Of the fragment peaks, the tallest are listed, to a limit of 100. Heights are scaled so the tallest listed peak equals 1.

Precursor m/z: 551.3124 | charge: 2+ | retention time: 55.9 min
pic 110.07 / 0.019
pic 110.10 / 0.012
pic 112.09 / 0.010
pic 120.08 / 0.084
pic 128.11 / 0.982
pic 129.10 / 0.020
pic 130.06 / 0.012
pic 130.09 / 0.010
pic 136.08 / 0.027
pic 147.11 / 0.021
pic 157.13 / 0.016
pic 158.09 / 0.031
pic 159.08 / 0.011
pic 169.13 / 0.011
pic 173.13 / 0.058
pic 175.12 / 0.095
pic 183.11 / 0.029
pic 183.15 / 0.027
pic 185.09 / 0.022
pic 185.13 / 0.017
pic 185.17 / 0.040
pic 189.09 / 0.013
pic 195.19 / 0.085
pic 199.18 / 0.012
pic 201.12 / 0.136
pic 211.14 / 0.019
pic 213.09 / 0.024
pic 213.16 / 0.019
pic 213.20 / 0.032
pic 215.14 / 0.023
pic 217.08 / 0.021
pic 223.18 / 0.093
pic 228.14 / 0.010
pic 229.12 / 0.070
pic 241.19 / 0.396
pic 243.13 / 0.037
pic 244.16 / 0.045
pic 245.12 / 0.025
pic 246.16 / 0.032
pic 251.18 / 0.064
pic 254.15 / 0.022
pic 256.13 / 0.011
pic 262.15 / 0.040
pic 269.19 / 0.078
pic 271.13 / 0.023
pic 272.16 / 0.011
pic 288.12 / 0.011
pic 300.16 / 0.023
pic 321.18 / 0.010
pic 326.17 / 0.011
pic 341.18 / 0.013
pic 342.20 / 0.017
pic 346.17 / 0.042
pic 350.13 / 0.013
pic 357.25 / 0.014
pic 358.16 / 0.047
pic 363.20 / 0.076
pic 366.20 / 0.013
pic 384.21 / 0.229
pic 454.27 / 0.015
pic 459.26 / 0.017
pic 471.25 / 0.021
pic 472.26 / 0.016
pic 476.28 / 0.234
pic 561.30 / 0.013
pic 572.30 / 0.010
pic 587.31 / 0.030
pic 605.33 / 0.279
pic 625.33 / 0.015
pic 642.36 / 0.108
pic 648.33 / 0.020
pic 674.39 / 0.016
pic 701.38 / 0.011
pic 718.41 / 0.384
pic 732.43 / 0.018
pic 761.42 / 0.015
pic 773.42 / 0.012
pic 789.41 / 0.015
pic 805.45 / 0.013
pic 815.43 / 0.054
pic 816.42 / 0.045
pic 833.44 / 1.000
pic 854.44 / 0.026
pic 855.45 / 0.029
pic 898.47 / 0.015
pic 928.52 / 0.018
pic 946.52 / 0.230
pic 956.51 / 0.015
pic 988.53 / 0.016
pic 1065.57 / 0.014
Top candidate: [Acetyl]-LLDLELTSR (prob. 0.85); else other (prob. 0.15)
Elemental formula: C48H84N12O17; Calculated monoisotopic mass: 1100.6077 Da; Share of listed intensity explained: 77%; Bond coverage: 8 of 8; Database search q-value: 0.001; Protein match: Small ribosomal subunit protein bS1m (MRPS28, Q9Y2Q9); Order not fixed by the main ion series: none
Fragment annotation: 833.44 -> y7, 128.11 -> a1, 241.19 -> a2, 718.41 -> y6, 605.33 -> y5, 476.28 -> y4, 946.52 -> y8, 384.21 -> b3, 201.12 -> internal LD-CO, 175.12 -> y1, 269.19 -> b2, 363.20 -> y3, 229.12 -> internal LD, 251.18 -> b2-H2O, 815.43 -> y7-H2O, 358.16 -> internal DLE, 816.42 -> y7-NH3, 346.17 -> y3-NH3, 262.15 -> y2, 243.13 -> internal LE, 158.09 -> y1-NH3, 587.31 -> y5-H2O, 245.12 -> y2-NH3, 215.14 -> internal LT, 471.25 -> internal LDLE, 928.52 -> y8-H2O, 342.20 -> internal LDL, 459.26 -> y4-NH3, 366.20 -> b3-H2O, 189.09 -> internal TS, 701.38 -> y6-NH3, 112.09 -> imm. R-NH3

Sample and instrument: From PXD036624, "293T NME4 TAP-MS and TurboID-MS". Source species: Homo sapiens. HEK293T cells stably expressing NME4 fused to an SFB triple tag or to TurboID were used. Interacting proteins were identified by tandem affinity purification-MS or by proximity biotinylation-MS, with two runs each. Stable HEK293T cells expressing SFB-tagged or TurboID-fused NME4; membrane and soluble fractions pooled; affinity purification (TAP or streptavidin); SDS-PAGE gel bands in-gel trypsin digested; nano reverse-phase C18 LC-MS/MS on an Orbitrap. Experimental condition: strain: HEK293T; material: cells; treatment: bait: NME4. Proteins were cut into peptides with trypsin. Spectra were recorded on Q Exactive HF using HCD fragmentation.